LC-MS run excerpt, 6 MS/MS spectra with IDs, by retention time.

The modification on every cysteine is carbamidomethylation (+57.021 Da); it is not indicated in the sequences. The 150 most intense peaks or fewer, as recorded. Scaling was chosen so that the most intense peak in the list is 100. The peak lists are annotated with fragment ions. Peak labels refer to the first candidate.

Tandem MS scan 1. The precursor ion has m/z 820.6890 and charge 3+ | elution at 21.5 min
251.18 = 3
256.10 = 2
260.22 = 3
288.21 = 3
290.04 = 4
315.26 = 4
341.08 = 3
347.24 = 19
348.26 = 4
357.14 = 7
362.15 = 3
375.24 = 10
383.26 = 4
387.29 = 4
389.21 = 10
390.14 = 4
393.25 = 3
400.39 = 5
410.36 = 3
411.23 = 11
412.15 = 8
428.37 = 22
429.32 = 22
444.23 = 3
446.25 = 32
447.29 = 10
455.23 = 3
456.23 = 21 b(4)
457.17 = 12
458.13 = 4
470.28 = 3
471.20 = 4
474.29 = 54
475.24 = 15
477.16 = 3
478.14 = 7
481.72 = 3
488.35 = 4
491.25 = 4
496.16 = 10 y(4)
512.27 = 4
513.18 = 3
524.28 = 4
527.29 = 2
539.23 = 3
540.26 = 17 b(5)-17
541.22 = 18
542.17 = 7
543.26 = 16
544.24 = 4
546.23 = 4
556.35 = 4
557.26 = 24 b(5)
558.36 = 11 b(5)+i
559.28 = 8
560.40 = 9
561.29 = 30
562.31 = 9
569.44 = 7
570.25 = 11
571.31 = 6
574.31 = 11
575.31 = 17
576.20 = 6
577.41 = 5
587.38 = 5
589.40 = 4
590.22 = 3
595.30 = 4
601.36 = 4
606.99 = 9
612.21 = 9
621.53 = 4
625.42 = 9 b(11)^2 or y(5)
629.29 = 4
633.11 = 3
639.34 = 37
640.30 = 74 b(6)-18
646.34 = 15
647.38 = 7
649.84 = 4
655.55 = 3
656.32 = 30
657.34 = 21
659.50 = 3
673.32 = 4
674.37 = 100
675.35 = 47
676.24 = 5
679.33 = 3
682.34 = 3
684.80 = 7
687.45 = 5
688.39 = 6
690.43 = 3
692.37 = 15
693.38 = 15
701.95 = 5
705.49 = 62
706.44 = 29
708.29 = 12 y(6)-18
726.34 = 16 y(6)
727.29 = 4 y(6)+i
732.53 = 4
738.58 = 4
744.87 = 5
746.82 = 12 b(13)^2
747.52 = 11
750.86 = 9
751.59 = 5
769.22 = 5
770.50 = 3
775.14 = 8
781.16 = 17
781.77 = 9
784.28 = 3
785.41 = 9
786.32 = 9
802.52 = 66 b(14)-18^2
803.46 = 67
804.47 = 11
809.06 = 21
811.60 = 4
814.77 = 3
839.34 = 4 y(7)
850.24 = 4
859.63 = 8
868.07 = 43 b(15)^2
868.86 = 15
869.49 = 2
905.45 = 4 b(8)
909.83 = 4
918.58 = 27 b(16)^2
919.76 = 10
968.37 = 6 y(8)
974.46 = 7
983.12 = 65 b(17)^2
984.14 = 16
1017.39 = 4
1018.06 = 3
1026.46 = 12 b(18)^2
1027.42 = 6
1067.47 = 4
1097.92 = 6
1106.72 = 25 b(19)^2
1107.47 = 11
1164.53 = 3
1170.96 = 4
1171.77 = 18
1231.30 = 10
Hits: {"VARETTCSKESNEELTESCET": "99%"}
Precursor mass error: +1.0 ppm

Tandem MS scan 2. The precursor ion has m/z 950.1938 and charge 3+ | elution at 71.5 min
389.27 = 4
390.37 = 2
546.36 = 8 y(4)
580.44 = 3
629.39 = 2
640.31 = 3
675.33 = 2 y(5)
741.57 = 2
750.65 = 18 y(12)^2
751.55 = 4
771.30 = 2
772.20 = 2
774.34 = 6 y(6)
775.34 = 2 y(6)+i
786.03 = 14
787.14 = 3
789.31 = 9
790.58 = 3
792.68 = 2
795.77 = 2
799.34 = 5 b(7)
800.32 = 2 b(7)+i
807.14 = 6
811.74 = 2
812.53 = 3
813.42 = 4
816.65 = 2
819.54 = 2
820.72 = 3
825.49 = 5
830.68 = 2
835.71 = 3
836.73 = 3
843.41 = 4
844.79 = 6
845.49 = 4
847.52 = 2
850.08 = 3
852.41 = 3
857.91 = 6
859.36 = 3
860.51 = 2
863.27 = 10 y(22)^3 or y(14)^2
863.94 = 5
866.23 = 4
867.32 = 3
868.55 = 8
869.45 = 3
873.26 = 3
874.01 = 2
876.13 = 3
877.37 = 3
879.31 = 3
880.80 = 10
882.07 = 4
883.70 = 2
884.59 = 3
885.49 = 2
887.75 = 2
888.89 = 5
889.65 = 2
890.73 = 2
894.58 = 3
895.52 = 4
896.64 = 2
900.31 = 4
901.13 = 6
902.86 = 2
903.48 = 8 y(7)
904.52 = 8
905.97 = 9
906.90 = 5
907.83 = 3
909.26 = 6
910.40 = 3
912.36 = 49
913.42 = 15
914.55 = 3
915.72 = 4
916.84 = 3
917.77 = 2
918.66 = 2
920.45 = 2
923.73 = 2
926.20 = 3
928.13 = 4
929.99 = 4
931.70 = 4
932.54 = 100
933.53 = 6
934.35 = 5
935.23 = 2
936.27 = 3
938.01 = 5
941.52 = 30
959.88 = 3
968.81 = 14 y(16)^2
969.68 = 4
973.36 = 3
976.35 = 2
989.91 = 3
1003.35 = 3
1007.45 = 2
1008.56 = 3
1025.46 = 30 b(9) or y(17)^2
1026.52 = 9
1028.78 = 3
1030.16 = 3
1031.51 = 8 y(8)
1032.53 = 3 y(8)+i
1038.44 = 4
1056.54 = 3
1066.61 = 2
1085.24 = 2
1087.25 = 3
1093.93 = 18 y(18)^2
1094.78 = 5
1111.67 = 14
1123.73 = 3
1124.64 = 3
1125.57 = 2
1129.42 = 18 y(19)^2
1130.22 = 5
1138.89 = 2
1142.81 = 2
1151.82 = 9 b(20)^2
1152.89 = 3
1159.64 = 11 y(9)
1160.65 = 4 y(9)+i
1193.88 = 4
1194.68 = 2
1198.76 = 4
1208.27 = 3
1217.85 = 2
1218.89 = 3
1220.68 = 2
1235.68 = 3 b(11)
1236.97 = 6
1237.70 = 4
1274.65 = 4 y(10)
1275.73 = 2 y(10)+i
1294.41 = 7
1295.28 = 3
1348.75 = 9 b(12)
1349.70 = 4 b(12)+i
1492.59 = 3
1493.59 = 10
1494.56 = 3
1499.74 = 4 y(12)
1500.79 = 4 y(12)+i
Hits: {"IFNSEAHLLPILPKDKKEVEIREE with an M+1 precursor": "99%"}

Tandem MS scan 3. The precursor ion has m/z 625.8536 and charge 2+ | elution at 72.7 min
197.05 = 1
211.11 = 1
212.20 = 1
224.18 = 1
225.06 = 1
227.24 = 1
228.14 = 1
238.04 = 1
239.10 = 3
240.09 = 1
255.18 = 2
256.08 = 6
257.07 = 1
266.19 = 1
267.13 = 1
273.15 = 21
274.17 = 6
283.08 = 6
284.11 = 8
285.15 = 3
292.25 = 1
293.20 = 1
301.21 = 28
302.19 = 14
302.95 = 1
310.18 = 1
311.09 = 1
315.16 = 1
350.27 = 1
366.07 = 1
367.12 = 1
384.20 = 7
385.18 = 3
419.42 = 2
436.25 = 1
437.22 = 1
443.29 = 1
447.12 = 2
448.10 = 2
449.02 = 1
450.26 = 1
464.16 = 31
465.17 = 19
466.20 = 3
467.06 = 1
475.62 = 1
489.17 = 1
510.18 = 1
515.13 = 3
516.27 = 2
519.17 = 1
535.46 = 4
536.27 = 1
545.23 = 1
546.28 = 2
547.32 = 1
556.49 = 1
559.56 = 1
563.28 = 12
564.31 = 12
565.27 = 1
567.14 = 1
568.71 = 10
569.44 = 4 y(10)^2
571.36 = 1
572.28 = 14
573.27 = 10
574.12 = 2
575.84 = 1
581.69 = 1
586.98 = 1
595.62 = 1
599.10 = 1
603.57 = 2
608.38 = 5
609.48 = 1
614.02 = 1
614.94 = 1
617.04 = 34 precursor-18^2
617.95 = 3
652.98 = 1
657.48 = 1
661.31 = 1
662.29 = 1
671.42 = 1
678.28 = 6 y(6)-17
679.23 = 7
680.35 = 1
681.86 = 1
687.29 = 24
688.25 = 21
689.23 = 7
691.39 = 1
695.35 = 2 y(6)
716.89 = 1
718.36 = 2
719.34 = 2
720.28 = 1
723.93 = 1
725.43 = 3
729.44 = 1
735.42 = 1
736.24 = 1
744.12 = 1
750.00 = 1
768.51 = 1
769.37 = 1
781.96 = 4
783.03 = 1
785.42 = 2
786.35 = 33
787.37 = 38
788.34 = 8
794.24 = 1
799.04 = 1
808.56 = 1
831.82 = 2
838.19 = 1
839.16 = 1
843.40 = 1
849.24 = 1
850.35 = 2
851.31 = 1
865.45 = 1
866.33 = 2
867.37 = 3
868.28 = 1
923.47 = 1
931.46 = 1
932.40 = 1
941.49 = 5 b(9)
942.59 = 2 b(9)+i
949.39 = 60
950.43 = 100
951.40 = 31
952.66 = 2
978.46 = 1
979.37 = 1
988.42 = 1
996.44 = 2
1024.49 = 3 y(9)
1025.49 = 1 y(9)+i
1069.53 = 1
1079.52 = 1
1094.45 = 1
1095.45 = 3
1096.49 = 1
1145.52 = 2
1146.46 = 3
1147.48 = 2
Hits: {"ILTDITKGVQY": "90%"}
Precursor mass error: +0.7 ppm

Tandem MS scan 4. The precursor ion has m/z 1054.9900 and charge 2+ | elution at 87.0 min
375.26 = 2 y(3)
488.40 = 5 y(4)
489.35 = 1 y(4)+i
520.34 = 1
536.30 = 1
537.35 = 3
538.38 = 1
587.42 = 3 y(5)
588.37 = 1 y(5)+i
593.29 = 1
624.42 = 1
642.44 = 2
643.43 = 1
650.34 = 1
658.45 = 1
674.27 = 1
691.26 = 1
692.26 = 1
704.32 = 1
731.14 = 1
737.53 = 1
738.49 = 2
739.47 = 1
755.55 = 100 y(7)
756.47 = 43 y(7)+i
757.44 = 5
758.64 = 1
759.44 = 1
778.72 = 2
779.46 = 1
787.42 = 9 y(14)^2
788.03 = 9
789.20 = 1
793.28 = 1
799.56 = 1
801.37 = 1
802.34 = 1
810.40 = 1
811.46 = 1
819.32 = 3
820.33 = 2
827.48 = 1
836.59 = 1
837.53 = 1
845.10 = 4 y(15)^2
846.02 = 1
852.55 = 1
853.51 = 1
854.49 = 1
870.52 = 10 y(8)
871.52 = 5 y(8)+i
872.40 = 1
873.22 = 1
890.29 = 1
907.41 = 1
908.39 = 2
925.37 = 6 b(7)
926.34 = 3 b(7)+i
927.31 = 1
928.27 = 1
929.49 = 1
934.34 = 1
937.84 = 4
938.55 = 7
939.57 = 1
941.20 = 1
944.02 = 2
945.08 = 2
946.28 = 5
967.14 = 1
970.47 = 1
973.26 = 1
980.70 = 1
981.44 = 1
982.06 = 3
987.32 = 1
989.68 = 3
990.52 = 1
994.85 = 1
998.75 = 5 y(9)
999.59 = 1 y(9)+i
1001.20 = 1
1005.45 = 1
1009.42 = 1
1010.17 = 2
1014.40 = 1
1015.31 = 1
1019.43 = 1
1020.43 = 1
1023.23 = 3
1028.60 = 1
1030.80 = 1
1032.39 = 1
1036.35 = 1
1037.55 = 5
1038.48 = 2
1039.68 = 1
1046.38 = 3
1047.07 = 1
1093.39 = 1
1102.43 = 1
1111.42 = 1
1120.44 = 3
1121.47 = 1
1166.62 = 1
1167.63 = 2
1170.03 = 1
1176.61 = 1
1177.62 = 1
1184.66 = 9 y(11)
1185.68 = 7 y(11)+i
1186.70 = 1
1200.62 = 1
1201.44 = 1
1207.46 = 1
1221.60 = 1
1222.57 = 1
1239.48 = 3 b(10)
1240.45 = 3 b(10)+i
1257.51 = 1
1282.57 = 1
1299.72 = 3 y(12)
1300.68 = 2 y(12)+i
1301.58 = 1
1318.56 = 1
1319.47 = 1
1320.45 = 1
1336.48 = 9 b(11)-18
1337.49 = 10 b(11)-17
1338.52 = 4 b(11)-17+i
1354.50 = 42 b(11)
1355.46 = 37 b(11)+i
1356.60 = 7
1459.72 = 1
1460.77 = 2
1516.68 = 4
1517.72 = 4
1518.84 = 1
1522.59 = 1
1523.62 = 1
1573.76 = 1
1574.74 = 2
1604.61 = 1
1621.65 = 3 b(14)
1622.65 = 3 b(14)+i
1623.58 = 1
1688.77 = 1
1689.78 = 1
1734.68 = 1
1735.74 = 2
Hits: {"FSWDNCDEGKDPAVIRSL": "99%"}
Precursor mass error: +1.0 ppm

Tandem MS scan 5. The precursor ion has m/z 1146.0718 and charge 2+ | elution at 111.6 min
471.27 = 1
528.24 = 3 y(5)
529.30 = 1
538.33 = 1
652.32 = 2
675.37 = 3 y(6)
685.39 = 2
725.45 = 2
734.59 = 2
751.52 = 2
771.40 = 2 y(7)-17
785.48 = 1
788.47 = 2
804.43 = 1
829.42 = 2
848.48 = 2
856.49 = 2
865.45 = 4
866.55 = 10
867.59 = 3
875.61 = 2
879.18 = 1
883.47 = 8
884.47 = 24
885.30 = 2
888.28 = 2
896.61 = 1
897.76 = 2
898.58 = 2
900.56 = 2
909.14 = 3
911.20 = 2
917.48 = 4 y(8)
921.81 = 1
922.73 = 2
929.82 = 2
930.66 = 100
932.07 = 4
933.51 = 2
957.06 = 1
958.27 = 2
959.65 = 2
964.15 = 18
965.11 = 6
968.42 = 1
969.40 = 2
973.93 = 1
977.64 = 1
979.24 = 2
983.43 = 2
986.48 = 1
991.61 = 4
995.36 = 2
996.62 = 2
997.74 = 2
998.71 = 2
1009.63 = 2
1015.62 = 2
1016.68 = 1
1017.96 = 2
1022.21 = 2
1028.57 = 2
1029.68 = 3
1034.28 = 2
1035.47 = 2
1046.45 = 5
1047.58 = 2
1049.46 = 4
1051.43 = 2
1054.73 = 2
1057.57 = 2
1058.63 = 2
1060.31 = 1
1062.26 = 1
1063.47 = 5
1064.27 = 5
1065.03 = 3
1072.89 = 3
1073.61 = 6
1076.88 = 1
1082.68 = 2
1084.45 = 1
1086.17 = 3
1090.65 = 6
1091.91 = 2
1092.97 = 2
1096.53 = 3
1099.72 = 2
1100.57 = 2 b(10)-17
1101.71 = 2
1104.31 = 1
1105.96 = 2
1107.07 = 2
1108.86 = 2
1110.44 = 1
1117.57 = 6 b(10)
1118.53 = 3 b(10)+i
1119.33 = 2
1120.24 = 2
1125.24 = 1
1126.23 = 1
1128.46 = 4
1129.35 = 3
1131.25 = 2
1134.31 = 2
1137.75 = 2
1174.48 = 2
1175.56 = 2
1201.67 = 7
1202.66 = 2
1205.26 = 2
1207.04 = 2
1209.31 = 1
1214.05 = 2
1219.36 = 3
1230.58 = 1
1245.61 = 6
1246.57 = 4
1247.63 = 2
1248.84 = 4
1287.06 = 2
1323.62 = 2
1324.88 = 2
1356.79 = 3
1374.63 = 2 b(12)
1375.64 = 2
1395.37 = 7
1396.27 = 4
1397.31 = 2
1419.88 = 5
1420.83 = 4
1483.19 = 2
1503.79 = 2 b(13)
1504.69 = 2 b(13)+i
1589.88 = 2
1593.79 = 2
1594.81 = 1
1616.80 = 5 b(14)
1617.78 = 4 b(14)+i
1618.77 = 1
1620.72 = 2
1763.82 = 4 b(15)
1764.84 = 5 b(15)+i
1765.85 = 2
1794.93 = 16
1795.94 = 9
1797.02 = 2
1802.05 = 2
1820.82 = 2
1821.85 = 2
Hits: {"SNVTDEMRIAKEEIFGPVQQ": "90%"}
Precursor mass error: +1.2 ppm

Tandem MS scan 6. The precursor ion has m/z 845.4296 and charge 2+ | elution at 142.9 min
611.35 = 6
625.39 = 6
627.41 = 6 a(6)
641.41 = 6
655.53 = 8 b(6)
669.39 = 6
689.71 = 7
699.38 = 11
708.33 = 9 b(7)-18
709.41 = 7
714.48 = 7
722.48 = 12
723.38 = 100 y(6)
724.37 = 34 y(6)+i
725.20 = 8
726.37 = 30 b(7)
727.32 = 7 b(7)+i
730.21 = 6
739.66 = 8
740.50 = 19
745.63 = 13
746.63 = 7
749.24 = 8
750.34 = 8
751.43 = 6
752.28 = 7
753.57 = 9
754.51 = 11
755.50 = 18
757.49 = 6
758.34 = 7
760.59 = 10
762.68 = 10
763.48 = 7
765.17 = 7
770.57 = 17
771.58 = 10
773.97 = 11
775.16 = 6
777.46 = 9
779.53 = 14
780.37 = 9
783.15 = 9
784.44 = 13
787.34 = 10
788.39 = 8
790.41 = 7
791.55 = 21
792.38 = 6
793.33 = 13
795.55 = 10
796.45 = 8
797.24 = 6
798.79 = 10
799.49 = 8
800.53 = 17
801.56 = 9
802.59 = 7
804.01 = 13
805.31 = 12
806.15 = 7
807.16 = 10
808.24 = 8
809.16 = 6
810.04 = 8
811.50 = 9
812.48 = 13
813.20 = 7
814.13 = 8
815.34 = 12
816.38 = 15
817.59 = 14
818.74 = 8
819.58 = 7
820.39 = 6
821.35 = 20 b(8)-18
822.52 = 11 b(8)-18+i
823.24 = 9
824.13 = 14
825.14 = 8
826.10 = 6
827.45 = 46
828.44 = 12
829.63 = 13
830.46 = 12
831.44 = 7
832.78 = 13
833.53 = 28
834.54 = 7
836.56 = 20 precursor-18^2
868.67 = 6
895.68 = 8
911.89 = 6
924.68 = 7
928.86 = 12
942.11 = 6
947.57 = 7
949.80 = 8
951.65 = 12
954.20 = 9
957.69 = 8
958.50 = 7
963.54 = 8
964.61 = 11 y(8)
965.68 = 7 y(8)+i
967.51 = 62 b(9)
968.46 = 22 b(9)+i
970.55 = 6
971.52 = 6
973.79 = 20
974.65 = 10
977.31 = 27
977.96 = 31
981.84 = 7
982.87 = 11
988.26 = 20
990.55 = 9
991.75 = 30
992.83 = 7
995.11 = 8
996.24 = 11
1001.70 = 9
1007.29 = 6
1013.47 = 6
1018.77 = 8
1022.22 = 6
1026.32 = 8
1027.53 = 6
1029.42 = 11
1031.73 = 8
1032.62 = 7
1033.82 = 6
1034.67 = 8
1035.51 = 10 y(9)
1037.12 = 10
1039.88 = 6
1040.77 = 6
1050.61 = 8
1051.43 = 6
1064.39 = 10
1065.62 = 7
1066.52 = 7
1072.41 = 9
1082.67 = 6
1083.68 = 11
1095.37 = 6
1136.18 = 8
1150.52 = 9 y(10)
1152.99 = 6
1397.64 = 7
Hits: {"VVDLIDAIQPGCINY": "85%"}
Precursor mass error: +0.2 ppm

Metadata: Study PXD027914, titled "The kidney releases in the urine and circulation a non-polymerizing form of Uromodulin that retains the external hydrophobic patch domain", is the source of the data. In terms of species, the sample is from Homo sapiens. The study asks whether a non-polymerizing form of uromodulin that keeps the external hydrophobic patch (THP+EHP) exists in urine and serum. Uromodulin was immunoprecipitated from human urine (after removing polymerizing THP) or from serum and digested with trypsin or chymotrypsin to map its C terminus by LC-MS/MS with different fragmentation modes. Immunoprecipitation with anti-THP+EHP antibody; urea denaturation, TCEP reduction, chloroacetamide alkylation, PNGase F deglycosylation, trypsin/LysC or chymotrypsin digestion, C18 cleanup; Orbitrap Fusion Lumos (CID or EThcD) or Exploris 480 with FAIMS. The sample: method: Orbitrap Fusion Lumos, chymotrypsin digest, CID. The protease here was chymotrypsin. Precursors were fragmented using CID. The fragment scans are low resolution (about ±0.5 m/z).